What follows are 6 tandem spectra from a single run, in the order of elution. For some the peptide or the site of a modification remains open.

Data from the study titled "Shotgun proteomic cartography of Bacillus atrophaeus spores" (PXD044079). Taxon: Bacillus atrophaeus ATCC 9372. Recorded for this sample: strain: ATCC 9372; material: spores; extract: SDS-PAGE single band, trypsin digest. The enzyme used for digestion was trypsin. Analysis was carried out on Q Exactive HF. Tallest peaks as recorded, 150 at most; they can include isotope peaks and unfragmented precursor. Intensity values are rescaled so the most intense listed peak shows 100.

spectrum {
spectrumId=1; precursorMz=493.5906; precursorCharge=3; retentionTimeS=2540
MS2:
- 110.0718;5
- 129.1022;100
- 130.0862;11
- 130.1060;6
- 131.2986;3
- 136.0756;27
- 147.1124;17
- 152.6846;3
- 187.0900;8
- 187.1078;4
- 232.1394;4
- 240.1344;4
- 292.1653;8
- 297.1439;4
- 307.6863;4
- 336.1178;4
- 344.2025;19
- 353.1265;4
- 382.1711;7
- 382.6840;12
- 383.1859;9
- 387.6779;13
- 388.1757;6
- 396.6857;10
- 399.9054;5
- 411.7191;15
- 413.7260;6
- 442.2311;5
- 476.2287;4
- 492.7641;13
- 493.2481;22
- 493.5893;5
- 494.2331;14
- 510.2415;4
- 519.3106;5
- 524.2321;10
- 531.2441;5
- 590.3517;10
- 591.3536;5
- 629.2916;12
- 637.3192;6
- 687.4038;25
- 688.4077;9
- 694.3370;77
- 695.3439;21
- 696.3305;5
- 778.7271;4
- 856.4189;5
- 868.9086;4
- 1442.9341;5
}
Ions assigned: 129.1022 -> y1-H2O, 136.0756 -> Imm-Y, 687.4038 -> y7, 344.2025 -> y7^2, 147.1124 -> y1, 387.6779 -> b6-H2O^2, 629.2916 -> b5, 130.0862 -> y1-NH3, 590.3517 -> y6, 396.6857 -> b6^2, 688.4077 -> y7 M+1, 388.1757 -> b6-H2O^2 M+1, 130.1060 -> y1-H2O M+1, 519.3106 -> y5, 493.5893 -> p^3, 531.2441 -> b9^2, 442.2311 -> int(PATTA), 591.3536 -> y6 M+1
Possible sequences: {"M[Oxidation]IE[Dehydrated]EKYPATTAVK": "45%", "M[Oxidation]IEE[Dehydrated]KYPATTAVK": "45%"}
Too few site-determining ions to place the modification firmly.
Source protein: 3-oxoacyl-(Acyl-carrier-protein) reductase (BATR1942_00935, A0ABM5LTX5)
Organism: Bacillus atrophaeus

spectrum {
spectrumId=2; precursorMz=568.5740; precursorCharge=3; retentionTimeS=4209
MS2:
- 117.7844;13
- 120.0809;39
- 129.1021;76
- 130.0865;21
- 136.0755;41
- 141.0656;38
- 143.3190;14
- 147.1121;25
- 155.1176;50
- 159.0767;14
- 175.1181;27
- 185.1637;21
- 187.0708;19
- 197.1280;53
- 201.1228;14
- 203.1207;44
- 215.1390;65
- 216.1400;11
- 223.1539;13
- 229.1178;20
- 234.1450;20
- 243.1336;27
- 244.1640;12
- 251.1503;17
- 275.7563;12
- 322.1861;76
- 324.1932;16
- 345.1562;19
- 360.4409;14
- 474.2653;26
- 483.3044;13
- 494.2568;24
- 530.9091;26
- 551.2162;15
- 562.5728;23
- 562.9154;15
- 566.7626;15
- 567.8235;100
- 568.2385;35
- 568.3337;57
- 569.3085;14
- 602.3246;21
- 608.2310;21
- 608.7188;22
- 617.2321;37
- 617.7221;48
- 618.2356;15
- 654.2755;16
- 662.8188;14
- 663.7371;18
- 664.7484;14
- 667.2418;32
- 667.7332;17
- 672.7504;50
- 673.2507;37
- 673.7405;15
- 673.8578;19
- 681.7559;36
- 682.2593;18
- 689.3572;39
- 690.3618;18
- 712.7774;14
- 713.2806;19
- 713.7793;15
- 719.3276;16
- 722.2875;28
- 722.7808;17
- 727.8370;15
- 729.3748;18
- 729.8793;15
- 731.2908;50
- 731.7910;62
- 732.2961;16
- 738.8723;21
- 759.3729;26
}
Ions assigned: 129.1021 -> y1-H2O, 215.1390 -> a2, 731.7910 -> y12^2 M+1, 672.7504 -> y11-H2O^2, 731.2908 -> y12^2, 136.0755 -> Imm-Y, 120.0809 -> Imm-F, 673.2507 -> y11-H2O^2 M+1, 617.2321 -> y10^2, 681.7559 -> y11^2, 722.2875 -> y12-H2O^2, 243.1336 -> b2, 147.1121 -> y1, 494.2568 -> y4, 562.5728 -> p-H2O^3, 608.7188 -> y10-NH3^2, 608.2310 -> y10-H2O^2, 130.0865 -> y1-NH3, 234.1450 -> y2, 682.2593 -> y11^2 M+1, 732.2961 -> y12^2 M+2, 324.1932 -> b3-H2O, 216.1400 -> a2 M+1
Possible sequences: {"ELVEAAHDFC[Carbamidomethyl]PYSK plus a calcium ion in place of two protons (+37.947 Da), site not determined": "40%"}

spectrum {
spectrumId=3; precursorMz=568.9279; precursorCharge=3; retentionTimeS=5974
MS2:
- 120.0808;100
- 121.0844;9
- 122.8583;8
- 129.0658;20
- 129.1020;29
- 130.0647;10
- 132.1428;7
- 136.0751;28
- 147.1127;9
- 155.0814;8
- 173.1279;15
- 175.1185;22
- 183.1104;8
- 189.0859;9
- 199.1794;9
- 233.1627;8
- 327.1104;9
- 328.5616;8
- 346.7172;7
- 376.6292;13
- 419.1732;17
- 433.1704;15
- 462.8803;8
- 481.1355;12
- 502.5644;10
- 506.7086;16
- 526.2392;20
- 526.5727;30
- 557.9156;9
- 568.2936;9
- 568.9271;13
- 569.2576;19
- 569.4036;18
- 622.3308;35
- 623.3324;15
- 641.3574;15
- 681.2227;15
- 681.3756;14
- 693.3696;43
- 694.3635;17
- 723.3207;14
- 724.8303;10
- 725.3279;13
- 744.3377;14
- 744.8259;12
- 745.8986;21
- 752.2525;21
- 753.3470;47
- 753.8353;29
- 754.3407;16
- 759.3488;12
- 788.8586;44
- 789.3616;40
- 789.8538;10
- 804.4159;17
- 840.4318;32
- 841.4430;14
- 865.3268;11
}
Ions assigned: 120.0808 -> Imm-F, 753.3470 -> y14^2, 788.8586 -> y15^2, 693.3696 -> y6, 789.3616 -> y15^2 M+1, 622.3308 -> y5, 840.4318 -> y7, 526.5727 -> y15^3 M+1, 136.0751 -> Imm-Y, 175.1185 -> y1, 752.2525 -> b9, 526.2392 -> y15^3, 129.0658 -> b2, 569.2576 -> p^3 M+1, 623.3324 -> y5 M+1, 681.2227 -> b8, 744.3377 -> y14-H2O^2, 568.9271 -> p^3, 725.3279 -> y13^2 M+1, 744.8259 -> y14-NH3^2, 481.1355 -> b6, 865.3268 -> b10, 724.8303 -> y13^2, 502.5644 -> y14^3, 121.0844 -> Imm-F M+1
Possible sequences: {"GAAGGEEAALFAGNLYR with a calcium ion in place of two protons (+37.947 Da) (unlocalised)": "90%"}
Source protein: Peptide chain release factor 1 (prfA, A0ABM5M258)
Organism: Bacillus atrophaeus

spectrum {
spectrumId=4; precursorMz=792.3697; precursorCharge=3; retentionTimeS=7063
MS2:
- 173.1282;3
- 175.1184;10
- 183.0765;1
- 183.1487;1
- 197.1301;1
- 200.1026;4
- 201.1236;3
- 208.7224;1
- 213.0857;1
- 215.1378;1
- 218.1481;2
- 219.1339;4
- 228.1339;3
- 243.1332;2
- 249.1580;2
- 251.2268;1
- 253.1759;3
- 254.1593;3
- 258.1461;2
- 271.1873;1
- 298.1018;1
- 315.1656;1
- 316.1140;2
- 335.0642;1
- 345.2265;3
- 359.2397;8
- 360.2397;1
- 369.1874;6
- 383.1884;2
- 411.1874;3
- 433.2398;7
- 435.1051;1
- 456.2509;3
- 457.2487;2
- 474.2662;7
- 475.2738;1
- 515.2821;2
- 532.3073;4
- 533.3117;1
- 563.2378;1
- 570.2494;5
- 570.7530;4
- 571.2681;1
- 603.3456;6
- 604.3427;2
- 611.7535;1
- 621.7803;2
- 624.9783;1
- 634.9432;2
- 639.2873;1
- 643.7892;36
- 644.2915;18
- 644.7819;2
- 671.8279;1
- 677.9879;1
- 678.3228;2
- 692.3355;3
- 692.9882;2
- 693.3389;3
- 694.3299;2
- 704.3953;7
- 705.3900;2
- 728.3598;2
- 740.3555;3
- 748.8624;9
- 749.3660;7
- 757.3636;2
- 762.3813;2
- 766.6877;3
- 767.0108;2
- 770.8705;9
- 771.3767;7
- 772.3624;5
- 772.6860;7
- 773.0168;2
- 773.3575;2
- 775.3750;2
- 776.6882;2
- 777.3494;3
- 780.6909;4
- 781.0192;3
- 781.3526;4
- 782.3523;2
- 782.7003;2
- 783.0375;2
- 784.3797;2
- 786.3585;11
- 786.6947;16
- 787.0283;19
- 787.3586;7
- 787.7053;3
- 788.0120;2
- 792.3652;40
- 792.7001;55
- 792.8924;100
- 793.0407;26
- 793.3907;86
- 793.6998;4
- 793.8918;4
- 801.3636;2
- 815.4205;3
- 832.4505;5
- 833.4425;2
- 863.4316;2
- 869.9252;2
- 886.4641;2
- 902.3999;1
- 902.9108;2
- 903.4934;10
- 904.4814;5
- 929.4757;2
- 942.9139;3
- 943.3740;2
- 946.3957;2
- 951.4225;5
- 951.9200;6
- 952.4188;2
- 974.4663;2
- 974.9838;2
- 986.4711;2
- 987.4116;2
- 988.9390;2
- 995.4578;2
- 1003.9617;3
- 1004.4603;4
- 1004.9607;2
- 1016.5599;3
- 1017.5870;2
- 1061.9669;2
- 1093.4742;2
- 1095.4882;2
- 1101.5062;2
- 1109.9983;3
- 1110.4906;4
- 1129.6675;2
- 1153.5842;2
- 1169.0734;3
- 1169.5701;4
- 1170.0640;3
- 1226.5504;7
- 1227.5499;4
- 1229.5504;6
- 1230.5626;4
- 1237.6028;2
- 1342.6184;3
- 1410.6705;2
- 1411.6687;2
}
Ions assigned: nothing assigned
Possible sequences: unassigned

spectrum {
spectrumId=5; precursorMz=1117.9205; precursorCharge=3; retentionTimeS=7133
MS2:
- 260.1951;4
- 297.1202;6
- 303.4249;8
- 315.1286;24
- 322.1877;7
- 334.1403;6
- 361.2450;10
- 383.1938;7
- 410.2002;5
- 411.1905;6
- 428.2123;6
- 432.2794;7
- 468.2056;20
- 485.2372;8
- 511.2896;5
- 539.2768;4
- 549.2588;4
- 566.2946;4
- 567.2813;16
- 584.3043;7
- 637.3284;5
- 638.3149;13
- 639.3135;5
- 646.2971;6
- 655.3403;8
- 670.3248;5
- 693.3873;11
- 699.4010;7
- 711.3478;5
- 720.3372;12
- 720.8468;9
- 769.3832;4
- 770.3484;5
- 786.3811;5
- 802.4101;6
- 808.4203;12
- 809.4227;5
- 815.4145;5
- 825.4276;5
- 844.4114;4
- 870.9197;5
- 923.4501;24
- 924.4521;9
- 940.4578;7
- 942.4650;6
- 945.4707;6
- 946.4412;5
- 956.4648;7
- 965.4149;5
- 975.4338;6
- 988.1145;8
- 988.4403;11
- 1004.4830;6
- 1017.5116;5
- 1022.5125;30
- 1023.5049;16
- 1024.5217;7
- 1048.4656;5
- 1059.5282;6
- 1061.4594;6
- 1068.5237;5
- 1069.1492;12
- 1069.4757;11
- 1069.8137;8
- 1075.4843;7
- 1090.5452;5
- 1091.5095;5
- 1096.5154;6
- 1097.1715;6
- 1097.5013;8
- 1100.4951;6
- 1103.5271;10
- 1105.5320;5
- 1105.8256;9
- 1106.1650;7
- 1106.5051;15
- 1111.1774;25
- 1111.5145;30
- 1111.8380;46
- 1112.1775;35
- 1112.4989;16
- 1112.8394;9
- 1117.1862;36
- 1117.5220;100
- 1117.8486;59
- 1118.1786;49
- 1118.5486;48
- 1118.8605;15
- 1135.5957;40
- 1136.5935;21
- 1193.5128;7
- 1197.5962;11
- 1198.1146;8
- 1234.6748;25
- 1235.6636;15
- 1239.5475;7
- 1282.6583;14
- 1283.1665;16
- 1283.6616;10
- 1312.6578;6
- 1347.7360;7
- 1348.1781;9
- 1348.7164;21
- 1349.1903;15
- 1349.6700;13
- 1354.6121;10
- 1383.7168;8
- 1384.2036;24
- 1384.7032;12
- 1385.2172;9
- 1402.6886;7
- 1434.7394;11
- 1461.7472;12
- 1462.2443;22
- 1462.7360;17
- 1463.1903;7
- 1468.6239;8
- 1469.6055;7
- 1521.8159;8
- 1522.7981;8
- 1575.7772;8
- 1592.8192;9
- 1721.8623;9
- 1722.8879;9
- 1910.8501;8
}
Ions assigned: 1135.5957 -> y10, 1022.5125 -> y9, 1234.6748 -> y11, 315.1286 -> b3, 923.4501 -> y8, 1462.2443 -> y29^2 M+1, 1136.5935 -> y10 M+1, 468.2056 -> b5-NH3, 1462.7360 -> y29^2 M+2, 1283.1665 -> y25^2 M+1, 567.2813 -> b6-NH3, 1282.6583 -> y25^2, 638.3149 -> b7-NH3, 808.4203 -> y7, 1461.7472 -> y29^2, 693.3873 -> y6, 1197.5962 -> b13-H2O, 361.2450 -> y3, 1283.6616 -> y25^2 M+2, 1721.8623 -> y16, 1592.8192 -> y15, 1348.1781 -> y26^2, 924.4521 -> y8 M+1, 655.3403 -> b7, 1521.8159 -> y14, 485.2372 -> b5, 1383.7168 -> y27^2, 1347.7360 -> y12, 584.3043 -> b6, 432.2794 -> y4, 1059.5282 -> y20-NH3^2, 428.2123 -> b4, 1004.4830 -> y9-H2O, 297.1202 -> b3-H2O, 411.1905 -> b4-NH3, 410.2002 -> b4-H2O, 786.3811 -> b8, 870.9197 -> b18-NH3^2, 637.3284 -> b7-H2O, 639.3135 -> b7-NH3 M+1, 809.4227 -> y7 M+1, 566.2946 -> b6-H2O, 260.1951 -> y2
Possible sequences: {"QADIGVAMGITGTDVAKEASSLVLVDDNFATIK selected as M+2": "90%"}
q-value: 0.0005
Source protein: P-type calcium transport ATPase (BATR1942_05620, A0ABN3ZBE9)
Organism: Bacillus atrophaeus
Order not shown by the fragments: Q1-D3, G9-K17, N28-F29, I32-K33

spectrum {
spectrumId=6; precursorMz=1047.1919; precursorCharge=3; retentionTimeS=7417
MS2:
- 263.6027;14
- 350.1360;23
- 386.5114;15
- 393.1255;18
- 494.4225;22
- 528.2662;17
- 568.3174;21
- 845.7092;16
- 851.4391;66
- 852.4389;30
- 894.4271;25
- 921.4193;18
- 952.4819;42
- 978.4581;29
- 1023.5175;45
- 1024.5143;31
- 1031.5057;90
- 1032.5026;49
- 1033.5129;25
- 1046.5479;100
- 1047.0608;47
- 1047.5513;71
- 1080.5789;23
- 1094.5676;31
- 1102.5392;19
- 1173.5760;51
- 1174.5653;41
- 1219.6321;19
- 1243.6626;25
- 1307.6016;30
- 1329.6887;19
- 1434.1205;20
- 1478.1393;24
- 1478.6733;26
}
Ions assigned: 1031.5057 -> y9, 1173.5760 -> y11, 1032.5026 -> y9 M+1, 1033.5129 -> y9 M+2, 1243.6626 -> b11, 1329.6887 -> y13, 1102.5392 -> y10
Possible sequences: {"VLLPMINEAVYC[Carbamidomethyl]IYEGVAAPEAIDEVMK selected as M+2": "55%"}